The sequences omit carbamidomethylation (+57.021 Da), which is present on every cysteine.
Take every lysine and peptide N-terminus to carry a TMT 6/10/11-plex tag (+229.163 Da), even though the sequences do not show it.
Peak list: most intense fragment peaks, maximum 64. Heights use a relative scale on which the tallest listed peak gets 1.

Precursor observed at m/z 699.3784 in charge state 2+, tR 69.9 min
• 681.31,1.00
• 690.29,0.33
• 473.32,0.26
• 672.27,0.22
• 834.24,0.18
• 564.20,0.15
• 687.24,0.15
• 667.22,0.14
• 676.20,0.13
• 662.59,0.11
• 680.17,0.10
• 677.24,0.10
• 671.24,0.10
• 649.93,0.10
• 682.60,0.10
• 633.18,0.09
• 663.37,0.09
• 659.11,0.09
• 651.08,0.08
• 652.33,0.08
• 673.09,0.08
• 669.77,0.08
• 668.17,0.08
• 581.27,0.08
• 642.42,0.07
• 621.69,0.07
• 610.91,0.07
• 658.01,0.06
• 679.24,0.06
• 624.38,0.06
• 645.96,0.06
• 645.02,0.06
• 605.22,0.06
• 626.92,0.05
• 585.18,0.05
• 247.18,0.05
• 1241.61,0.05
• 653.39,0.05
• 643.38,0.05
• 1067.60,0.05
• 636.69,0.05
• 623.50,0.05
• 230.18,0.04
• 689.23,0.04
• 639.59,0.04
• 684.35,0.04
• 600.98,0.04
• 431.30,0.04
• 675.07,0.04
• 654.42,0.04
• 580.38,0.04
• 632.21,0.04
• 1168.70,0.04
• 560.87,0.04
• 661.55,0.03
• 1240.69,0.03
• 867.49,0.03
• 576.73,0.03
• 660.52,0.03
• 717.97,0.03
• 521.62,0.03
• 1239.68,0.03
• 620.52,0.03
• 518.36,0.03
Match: TEATSDTSK
Posterior probability: 60%
Neutral mass: 1396.742 Da
Peak identities: 690.29 parent-H2O 2+, 834.24 b6, 564.20 y3, 679.24 y4, 1067.60 y8, 632.21 b4, 867.49 y6

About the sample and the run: The sample comes from Rattus norvegicus. Sample conditions: strain: Han Wistar (RjHan:WI); time: 12 weeks on diet; diet: CDAA and CSAA animals mixed in one TMT plex. Proteins were subjected to digestion with trypsin. The spectra come from Orbitrap Fusion Lumos, and fragmentation was by CID. Low-resolution MS/MS; allow 0.5 m/z on fragment masses.